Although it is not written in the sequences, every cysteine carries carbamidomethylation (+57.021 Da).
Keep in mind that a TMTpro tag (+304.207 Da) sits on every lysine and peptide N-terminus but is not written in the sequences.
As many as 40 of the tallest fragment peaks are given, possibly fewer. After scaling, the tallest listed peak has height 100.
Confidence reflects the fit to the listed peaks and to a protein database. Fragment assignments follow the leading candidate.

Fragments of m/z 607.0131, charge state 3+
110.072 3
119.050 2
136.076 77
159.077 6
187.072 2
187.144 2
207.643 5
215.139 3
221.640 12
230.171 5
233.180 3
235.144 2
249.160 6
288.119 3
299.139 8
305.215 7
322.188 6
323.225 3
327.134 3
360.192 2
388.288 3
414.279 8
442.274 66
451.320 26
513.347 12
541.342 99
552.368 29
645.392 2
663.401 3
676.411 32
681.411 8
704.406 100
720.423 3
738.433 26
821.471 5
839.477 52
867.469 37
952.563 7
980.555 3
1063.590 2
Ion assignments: 451.32 [y1] | 552.37 [y2] | 681.41 [y3] | 738.43 [y4] | 839.48 [y5] | 952.56 [y6] | 442.27 [b1] | 221.64 [b1 2+] | 541.34 [b2] | 704.41 [b3] | 867.47 [b4] | 980.56 [b5] | 663.40 [y3-H2O] | 720.42 [y4-H2O] | 821.47 [y5-H2O] | 1063.59 [b6-H2O] | 414.28 [a1] | 513.35 [a2] | 676.41 [a3] | 159.08 [internal TG] | 187.07 [internal GE] | 187.14 [internal IT-CO] | 215.14 [internal IT] | 288.12 [internal TGE] | 299.14 [internal YY-CO] | 327.13 [internal YY] | 110.07 [imm. H] | 136.08 [imm. Y] | 305.22 [whole tag]
Putative peptide: HVYYITGETK - 99%
Modifications: only the fixed ones
Formula: C72[13C]14H133N15[15N]4O23
Monoisotopic mass: 1818.0173 Da
Share of listed intensity explained: 94%
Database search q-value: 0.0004
Source protein: Heat shock protein HSP 90-alpha (HSP90AA1, A0A9F2WCM8)
Location: 486-495
Observed mass: 1818.017 Da
Order taken from the database: none

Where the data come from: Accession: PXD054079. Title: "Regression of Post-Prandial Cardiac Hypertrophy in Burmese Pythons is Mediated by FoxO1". Sample source (organism): Python bivittatus. Sample details: material: heart ventricle tissue; mixed: pooled feeding timepoints (TMT multiplex). Peptides were generated by digestion with trypsin. Data acquired on Q Exactive HF-X. Peaks come from MaxQuant's processed lists, in which most multiply charged fragments are given as 1+.